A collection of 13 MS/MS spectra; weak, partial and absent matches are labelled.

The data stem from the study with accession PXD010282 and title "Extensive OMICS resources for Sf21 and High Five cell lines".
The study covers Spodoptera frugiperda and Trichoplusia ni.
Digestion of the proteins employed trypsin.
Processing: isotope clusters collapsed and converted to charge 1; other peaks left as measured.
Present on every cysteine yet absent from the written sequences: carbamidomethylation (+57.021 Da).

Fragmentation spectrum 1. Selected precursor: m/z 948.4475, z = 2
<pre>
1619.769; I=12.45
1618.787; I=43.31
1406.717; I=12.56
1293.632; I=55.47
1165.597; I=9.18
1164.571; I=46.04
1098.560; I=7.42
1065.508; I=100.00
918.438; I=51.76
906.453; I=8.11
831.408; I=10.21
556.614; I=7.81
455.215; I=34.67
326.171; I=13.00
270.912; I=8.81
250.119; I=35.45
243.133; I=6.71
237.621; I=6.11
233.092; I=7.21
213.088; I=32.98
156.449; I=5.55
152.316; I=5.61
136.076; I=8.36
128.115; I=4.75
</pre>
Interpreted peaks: 1065.508 is b9, 1293.632 is y11, 918.438 is y8, 1164.571 is y10, 1618.787 is y14, 250.119 is a2, 455.215 is internal PDIE, 213.088 is internal PD, 326.171 is internal PDI, 1406.717 is y12, 831.408 is y7, 136.076 is imm Y, 243.133 is internal IE
First choice: NYPDIEVFSNNNNLSR
Chance of being right: 90%
Close rivals: none in contention
Precursor error: -0.3 ppm | Matched intensity: 84% | Protein match: TAF5-like RNA polymerase II p300/CBP-associated factor-associated factor 65 kDa subunit 5L (LOC113496328, A0A7E5VSG9) | Residues: 24-39 | Order not fixed by the main ion series: N1-Y2, P3-D4, V7-F8, N10-R16

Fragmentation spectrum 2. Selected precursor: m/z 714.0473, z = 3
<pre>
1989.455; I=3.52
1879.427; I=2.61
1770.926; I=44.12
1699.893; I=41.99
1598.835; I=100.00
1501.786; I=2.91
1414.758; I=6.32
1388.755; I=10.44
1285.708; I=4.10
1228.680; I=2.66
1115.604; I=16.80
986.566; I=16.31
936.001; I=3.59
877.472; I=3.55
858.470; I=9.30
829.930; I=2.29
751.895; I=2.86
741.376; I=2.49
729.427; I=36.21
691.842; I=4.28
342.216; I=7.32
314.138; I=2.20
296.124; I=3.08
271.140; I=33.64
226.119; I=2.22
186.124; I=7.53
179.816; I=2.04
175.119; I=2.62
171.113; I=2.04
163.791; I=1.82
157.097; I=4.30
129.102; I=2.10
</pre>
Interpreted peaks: 1598.835 is y15, 1770.926 is y17, 1699.893 is y16, 729.427 is y7, 271.140 is b3, 1115.604 is y10, 986.566 is y9, 858.470 is y8, 1414.758 is y13, 157.097 is b2, 1285.708 is y12, 1501.786 is y14, 1228.680 is y11, 175.119 is y1, 129.102 is a2, 171.113 is internal VA
First choice: VGNVATPSEGLEKEPISSGLR
Chance of being right: 99%
Close rivals: none in contention
Precursor error: +1.4 ppm | Matched intensity: 84% | Protein match: Heterogeneous nuclear ribonucleoprotein U-like protein 1 (LOC113505054, A0A7E5WSU1) | Residues: 471-491 | Order not fixed by the main ion series: V1-G2, P15-L20

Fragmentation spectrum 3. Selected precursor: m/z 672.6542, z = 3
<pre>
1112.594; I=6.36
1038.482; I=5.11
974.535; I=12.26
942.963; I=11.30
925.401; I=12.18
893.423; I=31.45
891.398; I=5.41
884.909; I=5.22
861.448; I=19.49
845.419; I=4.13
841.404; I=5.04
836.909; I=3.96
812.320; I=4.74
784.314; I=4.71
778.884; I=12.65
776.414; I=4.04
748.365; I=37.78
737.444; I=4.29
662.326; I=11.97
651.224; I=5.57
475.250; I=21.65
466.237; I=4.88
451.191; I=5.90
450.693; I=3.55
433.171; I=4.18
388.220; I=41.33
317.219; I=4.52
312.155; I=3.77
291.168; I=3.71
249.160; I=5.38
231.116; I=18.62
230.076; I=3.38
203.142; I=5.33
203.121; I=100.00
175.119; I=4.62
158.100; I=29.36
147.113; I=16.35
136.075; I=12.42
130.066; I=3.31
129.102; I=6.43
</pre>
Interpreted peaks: 203.121 is a2, 388.220 is y4, 748.365 is y7, 893.423 is y16²⁺, 475.250 is y5, 861.448 is y8, 231.116 is b2, 147.113 is y1, 778.884 is y14²⁺, 974.535 is y9, 942.963 is y17²⁺, 129.102 is y1-H2O, 884.909 is y16-NH3²⁺, 291.168 is y3, 230.076 is internal ND
First choice: MVNDTETNHLISWSPSGK
Chance of being right: 99%
Close rivals: none in contention
Precursor error: -0.5 ppm | Matched intensity: 67% | Protein match: Heat shock factor protein isoform X1 (LOC113496886, A0A7E5VUP6) | Residues: 21-38 | Order not fixed by the main ion series: N3-D4, T5-H9, S12-W13, S16-G17

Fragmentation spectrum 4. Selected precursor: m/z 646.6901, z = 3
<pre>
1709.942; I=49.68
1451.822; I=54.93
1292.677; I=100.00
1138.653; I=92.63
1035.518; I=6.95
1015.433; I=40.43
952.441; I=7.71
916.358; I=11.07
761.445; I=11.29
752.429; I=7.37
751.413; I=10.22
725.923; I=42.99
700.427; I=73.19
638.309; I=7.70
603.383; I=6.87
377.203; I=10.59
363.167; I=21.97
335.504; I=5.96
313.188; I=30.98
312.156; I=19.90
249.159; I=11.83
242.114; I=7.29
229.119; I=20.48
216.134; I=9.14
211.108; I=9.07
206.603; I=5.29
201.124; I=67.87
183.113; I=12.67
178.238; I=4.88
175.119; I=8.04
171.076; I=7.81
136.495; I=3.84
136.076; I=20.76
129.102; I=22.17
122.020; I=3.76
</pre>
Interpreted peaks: 1138.653 is y10, 700.427 is y6, 201.124 is a2, 1709.942 is y16, 725.923 is y13²⁺, 313.188 is internal PSK, 129.102 is y1-H2O, 229.119 is b2, 312.156 is b3-H2O, 761.445 is y14²⁺, 377.203 is y3, 216.134 is internal SK, 211.108 is b2-H2O, 752.429 is y14-H2O²⁺, 603.383 is y5
First choice: EVTSAPSKPNNIPLITEK
Chance of being right: 90%
Close rivals: none in contention
Precursor error: +0.8 ppm | Matched intensity: 57% | Protein match: phosphatidylinositol-3,5-bisphosphate 3-phosphatase (LOC113500002, A0A7E5W8A9) | Residues: 601-618 | Order not fixed by the main ion series: E1-V2, T3-S4, P6-K8, P9-I12, T16-K18

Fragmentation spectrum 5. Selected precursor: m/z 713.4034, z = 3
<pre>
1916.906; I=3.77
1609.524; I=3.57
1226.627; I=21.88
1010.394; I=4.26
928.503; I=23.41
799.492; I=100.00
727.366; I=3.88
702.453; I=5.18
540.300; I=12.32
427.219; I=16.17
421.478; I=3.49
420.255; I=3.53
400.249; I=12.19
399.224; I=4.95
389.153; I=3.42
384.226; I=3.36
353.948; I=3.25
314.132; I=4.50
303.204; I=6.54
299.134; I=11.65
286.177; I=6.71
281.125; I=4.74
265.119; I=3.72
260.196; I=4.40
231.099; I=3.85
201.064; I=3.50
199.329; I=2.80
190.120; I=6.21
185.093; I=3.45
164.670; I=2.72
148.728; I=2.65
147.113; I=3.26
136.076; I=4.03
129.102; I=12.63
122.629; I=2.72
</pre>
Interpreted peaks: 799.492 is y7, 928.503 is b8, 1226.627 is b11, 427.219 is internal IPTD, 129.102 is y1-H2O, 540.300 is internal PTDII, 400.249 is y7²⁺, 299.134 is internal PSN, 702.453 is y6, 281.125 is internal PSN-H2O, 314.132 is internal EPS, 260.196 is y2, 231.099 is internal TE, 185.093 is internal PS, 147.113 is y1
First choice: IKDIDLTEPSNIPTDIILK
Chance of being right: 90%
Close rivals: none in contention
Precursor error: +0.1 ppm | Matched intensity: 75% | Protein match: Uncharacterized protein LOC113492339 isoform X1 (LOC113492339, A0A7E5VBF2) | Residues: 635-653 | Order not fixed by the main ion series: I1-E8, P9-N11, T14-I17

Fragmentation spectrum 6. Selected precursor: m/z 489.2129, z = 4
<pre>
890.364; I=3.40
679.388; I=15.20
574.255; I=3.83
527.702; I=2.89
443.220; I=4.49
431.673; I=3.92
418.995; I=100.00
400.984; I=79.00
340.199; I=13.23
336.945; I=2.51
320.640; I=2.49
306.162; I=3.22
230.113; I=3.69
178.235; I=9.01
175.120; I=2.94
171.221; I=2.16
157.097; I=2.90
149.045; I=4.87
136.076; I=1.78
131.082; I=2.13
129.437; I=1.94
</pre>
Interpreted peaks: 443.220 is y3, 574.255 is y4, 890.364 is y7, 306.162 is y2, 175.120 is y1, 157.097 is a2
First choice: SPATHGAGGQAESNDMHMR
Chance of being right: 90%
Close rivals: none in contention
Precursor error: +0.4 ppm | Matched intensity: 8% | Protein match: Uncharacterized protein LOC113500661 isoform X1 (LOC113500661, A0A7E5W9K7) | Residues: 1088-1106 | Order not fixed by the main ion series: S1-E12, S13-D15

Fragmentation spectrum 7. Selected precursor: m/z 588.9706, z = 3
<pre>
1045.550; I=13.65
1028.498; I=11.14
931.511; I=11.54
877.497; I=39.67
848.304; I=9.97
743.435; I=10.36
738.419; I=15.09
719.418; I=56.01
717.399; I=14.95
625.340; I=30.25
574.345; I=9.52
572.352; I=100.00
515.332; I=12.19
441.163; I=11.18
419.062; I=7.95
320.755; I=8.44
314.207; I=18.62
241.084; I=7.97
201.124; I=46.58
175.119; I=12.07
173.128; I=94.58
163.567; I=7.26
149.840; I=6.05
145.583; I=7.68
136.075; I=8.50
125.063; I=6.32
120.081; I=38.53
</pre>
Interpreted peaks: 572.352 is y5, 173.128 is a2, 719.418 is y6, 201.124 is b2, 877.497 is y8, 120.081 is imm F, 314.207 is b3, 1045.550 is y10-H2O, 515.332 is y4, 175.119 is y1
First choice: SILLDCGEGTFGQLVR
Chance of being right: 90%
Close rivals: none in contention
Precursor error: +1.3 ppm | Matched intensity: 70% | Order not fixed by the main ion series: S1-I2, L4-E8, G9-T10, Q13-V15

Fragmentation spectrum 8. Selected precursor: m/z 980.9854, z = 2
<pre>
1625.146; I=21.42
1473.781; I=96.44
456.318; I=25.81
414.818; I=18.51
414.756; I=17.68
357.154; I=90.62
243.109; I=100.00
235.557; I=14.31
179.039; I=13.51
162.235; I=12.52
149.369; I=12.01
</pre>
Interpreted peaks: 243.109 is b2, 1473.781 is y13, 357.154 is b3, 456.318 is y4
First choice: NQNMPEVSAIYEEPLVK
Chance of being right: 90%
Close rivals: none in contention
Precursor error: -2.5 ppm | Matched intensity: 74% | Protein match: Stomatin-like protein 2, mitochondrial isoform X1 (LOC113495470, A0A7E5VPD3) | Residues: 340-356 | Order not fixed by the main ion series: N1-Q2, P5-E13, P14-K17

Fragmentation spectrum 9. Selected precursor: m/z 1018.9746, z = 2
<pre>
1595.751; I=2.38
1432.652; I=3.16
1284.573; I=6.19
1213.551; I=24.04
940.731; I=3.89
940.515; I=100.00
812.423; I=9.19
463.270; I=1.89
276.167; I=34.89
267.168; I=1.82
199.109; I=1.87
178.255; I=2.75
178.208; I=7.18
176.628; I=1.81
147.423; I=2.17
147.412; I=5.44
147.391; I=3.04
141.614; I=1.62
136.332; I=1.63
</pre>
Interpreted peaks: 276.167 is b2, 1432.652 is y12
First choice: FKSQGGAQVMEFCPHGTR
Chance of being right: 60%
Close rivals: none in contention

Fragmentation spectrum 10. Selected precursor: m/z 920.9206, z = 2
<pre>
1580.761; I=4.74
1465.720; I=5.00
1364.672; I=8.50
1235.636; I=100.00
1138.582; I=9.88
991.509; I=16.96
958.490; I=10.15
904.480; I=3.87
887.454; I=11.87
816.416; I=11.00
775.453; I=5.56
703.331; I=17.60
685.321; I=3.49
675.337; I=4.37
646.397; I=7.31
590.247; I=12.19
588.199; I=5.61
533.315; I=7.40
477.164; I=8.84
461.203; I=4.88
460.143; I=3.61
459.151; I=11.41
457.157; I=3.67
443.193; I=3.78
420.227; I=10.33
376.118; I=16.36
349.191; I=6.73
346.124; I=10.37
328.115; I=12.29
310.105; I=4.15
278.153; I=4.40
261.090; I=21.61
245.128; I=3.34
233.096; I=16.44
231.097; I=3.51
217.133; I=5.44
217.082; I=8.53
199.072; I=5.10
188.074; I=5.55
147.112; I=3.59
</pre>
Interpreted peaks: 1235.636 is y11, 261.090 is b2, 703.331 is internal PFSEEL, 991.509 is y9, 233.096 is a2, 376.118 is b3, 328.115 is internal EDT-H2O, 590.247 is internal PFSEE, 887.454 is y8-NH3, 459.151 is b4-H2O, 346.124 is internal EDT, 420.227 is y4, 1138.582 is y10, 477.164 is b4, 217.082 is internal DT, 1364.672 is y12, 533.315 is y5, 646.397 is y6, 349.191 is y3, 588.199 is b5-H2O, 217.133 is internal PF-CO, 199.072 is internal DT-H2O, 1465.720 is y13, 461.203 is internal EPFS, 1580.761 is y14, 278.153 is y2, 904.480 is y8, 147.112 is y1, 231.097 is internal TE, 245.128 is internal PF
First choice: MEDTEPFSEELLAAMK
Chance of being right: 99%
Close rivals: none in contention
Precursor error: -0.2 ppm | Matched intensity: 87% | Order not fixed by the main ion series: M1-E2

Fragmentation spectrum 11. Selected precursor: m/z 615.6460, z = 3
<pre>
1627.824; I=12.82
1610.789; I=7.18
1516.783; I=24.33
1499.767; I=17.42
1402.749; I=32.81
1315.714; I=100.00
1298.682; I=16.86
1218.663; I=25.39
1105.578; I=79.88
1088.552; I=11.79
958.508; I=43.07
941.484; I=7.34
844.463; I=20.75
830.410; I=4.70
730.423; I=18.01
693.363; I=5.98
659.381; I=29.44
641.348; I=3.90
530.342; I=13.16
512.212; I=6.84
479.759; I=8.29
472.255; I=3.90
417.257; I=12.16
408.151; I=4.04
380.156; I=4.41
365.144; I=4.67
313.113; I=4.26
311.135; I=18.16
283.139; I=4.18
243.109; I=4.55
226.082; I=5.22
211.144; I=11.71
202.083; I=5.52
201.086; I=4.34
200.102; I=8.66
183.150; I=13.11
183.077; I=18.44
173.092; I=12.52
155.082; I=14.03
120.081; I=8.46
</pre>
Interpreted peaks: 1315.714 is y11, 1105.578 is y9, 958.508 is y8, 1402.749 is y12, 659.381 is y5, 1218.663 is y10, 1516.783 is y13, 844.463 is y7, 183.077 is b2-H2O, 311.135 is b3-H2O, 730.423 is y6, 1499.767 is y13-NH3, 1298.682 is y11-NH3, 530.342 is y4, 183.150 is internal PL-CO, 1627.824 is y14-NH3, 173.092 is a2, 417.257 is y3, 1088.552 is y9-NH3, 211.144 is internal PL, 200.102 is internal AQ, 120.081 is imm F, 479.759 is y8²⁺, 941.484 is y8-NH3, 512.212 is b5-H2O, 693.363 is y12-NH3²⁺, 202.083 is internal NS, 243.109 is internal QN, 201.086 is b2, 472.255 is internal PLFN
First choice: EAQNSPLFNNAEINRK
Chance of being right: 99%
Close rivals: none in contention
Precursor error: -0.8 ppm | Matched intensity: 91% | Protein match: Vacuolar protein-sorting-associated protein 25 (LOC113501516, A0A7E5WCQ0) | Residues: 52-67 | Order not fixed by the main ion series: E1-A2, N14-K16

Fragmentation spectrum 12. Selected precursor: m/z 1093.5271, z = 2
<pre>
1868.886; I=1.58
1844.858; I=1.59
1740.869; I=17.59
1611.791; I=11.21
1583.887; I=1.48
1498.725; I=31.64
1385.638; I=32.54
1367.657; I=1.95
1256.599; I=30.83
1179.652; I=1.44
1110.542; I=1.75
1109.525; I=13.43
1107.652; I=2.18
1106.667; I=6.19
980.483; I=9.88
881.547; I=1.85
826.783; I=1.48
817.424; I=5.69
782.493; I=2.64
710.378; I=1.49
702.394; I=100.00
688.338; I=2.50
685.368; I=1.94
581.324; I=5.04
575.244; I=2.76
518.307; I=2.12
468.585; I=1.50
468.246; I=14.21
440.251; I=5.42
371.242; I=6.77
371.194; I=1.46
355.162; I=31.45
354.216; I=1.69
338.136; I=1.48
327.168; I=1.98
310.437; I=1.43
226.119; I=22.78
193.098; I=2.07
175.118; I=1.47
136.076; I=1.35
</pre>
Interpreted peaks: 702.394 is y6, 1385.638 is y11, 1498.725 is y12, 355.162 is internal PQE, 1256.599 is y10, 226.119 is internal PQ, 1740.869 is y14, 468.246 is internal PQEI, 1109.525 is y9, 1611.791 is y13, 980.483 is y8, 371.242 is y3, 817.424 is y7, 575.244 is b5, 688.338 is b6, 518.307 is y4, 193.098 is a2, 685.368 is y6-NH3, 354.216 is y3-NH3, 1868.886 is y15, 175.118 is y1, 371.194 is internal QEI, 136.076 is imm Y
First choice: GYPQEILEFEYDPSFPVR
Chance of being right: 99%
Close rivals: none in contention
Precursor error: +1.3 ppm | Matched intensity: 89% | Protein match: Cytosolic purine 5'-nucleotidase isoform X1 (LOC113497953, A0A7E5VZ43) | Residues: 135-152 | Order not fixed by the main ion series: G1-P3, P13-S14, P16-V17

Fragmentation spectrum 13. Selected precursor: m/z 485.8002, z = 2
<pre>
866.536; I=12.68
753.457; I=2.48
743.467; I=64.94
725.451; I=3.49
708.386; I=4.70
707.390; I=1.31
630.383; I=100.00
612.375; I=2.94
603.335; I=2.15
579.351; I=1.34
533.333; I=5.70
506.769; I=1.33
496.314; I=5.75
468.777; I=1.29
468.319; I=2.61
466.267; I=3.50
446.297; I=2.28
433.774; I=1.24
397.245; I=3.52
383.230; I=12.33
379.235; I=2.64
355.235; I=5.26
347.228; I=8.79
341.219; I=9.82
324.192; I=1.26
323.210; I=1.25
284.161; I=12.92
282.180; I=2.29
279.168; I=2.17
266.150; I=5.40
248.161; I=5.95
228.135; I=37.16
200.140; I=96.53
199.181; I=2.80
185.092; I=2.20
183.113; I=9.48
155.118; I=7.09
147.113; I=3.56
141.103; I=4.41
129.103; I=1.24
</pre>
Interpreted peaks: 630.383 is y6, 200.140 is a2, 743.467 is y7, 228.135 is b2, 284.161 is internal PSV, 383.230 is internal PSVV, 341.219 is b3, 347.228 is y3, 248.161 is y2, 533.333 is y5, 266.150 is internal PSV-H2O, 147.113 is y1, 397.245 is internal LPSV, 725.451 is y7-H2O, 612.375 is y6-H2O, 446.297 is y4, 185.092 is internal PS, 324.192 is b3-NH3, 323.210 is b3-H2O, 129.103 is y1-H2O
First choice: NILPSVVTK
Chance of being right: 99%
Close rivals: none in contention
Precursor error: -0.0 ppm | Matched intensity: 83% | Protein match: Ubiquitin-like modifier-activating enzyme ATG7 (LOC113503546, A0A7E5WKR8) | Residues: 285-293 | Order not fixed by the main ion series: N1-I2